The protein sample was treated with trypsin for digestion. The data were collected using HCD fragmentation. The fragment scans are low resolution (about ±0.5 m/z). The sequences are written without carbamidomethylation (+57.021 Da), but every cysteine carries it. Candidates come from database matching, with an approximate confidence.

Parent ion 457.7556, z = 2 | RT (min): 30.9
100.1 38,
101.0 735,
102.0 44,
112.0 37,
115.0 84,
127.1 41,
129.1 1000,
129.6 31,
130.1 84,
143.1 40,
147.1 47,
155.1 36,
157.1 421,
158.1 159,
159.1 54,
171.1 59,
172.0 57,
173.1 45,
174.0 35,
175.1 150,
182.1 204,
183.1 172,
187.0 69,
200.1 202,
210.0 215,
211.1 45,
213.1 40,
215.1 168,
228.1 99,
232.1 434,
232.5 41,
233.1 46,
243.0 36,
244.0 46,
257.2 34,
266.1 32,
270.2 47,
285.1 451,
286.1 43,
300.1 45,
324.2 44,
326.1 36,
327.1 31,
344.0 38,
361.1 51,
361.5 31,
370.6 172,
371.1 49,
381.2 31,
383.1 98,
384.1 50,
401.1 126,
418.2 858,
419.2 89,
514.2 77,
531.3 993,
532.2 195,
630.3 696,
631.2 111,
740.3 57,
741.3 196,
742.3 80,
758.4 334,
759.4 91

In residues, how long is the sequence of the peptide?
9 residues long.

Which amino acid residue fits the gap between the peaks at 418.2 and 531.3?
The step is 113.1; leucine or isoleucine (L/I) has residue mass 113.1 and matches it.

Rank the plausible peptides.
GVQVLGEGR 0.99

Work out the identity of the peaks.
129.1	a2
157.1	b2
175.1	y1
215.1	y2-NH3
232.1	y2
285.1	b3
361.1	y3
401.1	y4-NH3
418.2	y4
419.2	y4 M+1
514.2	y5-NH3
531.3	y5
532.2	y5 M+1
630.3	y6
631.2	y6 M+1
740.3	b8
741.3	y7-NH3
742.3	y7-NH3 M+1
758.4	y7
759.4	y7 M+1

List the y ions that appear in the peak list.
y1, y2, y3, y4, y5, y6 and y7.

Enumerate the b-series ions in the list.
b2, b3 and b8.

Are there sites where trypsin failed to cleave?
No missed sites.

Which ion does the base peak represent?
m/z 129.1 corresponds to a2, i.e. the first 2 residues (GV), charge 1+, minus CO.